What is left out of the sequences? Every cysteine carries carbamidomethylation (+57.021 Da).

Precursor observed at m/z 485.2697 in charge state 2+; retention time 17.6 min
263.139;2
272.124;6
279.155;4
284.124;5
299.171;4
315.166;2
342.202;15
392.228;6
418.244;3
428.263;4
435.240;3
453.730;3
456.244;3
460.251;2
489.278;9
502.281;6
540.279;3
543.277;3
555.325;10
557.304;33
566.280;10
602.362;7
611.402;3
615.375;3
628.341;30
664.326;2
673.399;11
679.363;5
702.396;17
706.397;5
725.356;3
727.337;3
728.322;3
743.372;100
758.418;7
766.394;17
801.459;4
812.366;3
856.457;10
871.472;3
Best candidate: LIDAPLGDR (confident, 99%)
Precursor mass error: -4.4 ppm; Measured neutral mass: 968.525 Da
Annotation: 743.37 y7 | 557.30 y5 | 628.34 y6 | 342.20 b3 | 856.46 y8 | 284.12 internal DAP | 279.16 y5 2+ | 540.28 y5-NH3 | 725.36 y7-H2O | 460.25 y4

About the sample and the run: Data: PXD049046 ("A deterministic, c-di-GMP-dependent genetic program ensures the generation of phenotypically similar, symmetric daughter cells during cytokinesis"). The sample was prepared from Myxococcus xanthus. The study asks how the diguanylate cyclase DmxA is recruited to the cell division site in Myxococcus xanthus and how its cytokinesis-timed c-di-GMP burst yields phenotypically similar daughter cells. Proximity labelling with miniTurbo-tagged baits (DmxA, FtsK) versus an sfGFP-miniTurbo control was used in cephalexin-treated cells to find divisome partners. Sample details: material: cells; treatment: biotin 100 µM and cephalexin 35 µg/ml; time: 4 h; medium: 1% CTT liquid medium; extract: streptavidin enrichment of biotinylated proteins, on-bead tryptic digest. Proteins were cut into peptides with trypsin. Acquired on Orbitrap Exploris 480 with HCD.